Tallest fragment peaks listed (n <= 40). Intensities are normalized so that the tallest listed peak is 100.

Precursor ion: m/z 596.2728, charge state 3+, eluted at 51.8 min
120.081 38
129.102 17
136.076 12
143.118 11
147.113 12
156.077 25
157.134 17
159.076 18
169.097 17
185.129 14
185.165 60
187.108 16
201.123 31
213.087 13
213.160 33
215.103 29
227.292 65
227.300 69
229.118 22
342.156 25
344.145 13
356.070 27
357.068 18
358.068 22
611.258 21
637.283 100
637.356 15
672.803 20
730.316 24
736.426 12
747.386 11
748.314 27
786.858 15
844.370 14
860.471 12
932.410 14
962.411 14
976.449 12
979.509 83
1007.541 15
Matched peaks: y1 156.077, a2 187.108, b2 215.103, y2 342.156, internal-DID 344.145, y5 611.258, y11 2+ 637.283, y12 2+ 672.803, y13 2+ 730.316, y6 748.314, y14 2+ 786.858, y15 2+ 844.370, y8 962.411
Proposed peptides:
1. VDIDAPDVDVHGPDWH, probability 99%
Formula: C79H111N21O27
Precursor mass error: +0.4 ppm
Explained intensity: 33%
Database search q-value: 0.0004
Organism: Homo sapiens
Cleavage: one end was not made by the enzyme

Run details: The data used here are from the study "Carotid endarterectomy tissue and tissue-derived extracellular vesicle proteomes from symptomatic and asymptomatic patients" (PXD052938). The sample derives from Homo sapiens. Peptides were generated by digestion with trypsin. Note that the data were acquired on Orbitrap Exploris 480 with HCD fragmentation.